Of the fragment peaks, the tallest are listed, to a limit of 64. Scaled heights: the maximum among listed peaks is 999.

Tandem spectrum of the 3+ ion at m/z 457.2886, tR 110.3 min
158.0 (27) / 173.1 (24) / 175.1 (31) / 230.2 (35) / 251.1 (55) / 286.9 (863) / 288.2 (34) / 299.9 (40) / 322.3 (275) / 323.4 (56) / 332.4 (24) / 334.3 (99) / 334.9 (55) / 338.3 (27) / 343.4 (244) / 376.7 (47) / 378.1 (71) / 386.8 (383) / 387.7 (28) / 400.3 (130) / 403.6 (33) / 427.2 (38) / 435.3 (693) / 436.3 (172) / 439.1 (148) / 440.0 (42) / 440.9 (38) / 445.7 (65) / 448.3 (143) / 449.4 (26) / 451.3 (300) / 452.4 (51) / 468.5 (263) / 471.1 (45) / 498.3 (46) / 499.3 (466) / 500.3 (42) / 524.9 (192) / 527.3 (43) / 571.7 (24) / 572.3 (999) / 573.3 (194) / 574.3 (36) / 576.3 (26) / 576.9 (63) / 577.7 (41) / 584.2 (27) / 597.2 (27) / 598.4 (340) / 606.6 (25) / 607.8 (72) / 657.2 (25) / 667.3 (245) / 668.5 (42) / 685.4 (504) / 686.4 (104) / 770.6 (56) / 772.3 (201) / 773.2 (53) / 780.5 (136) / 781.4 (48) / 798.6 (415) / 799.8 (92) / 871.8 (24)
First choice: (+229.16)-IGVVSIHLFR
Match probability: 99%
Close rivals: n/a
Modifications: a TMT 6/10/11-plex tag on the N-terminus | Elemental formula: C62[13C]4H109N16[15N]O14 | Theoretical neutral mass: 1368.8444 Da | Precursor error: -0.3 ppm | Matched intensity: 70% | Bond coverage: 8 of 9 | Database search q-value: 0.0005 | Taxon: Paratrimastix pyriformis
Matched peaks: 175.1 y1, 286.9 y4++, 322.3 y2, 334.3 b5-H2O++ or y5-H2O++, 386.8 y6++, 400.3 b2, 435.3 y3, 451.3 parent-H2O+++, 468.5 b7++, 499.3 b3, 500.3 b3 iso1, 524.9 b8++, 572.3 y4, 573.3 y4 iso1, 598.4 b4 or b9++, 685.4 y5, 686.4 y5 iso1, 780.5 b6-H2O, 781.4 b6-H2O iso1, 798.6 b6

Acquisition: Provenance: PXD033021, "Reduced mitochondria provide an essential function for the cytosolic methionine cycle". The analysed material came from Paratrimastix pyriformis. Conditions of this sample: material: cells; tmt channels: differential centrifugation subcellular fractions (LOPIT). Digestion: trypsin. Recorded with CID fragmentation (instrument: Orbitrap Fusion). Low-resolution MS/MS; allow 0.5 m/z on fragment masses.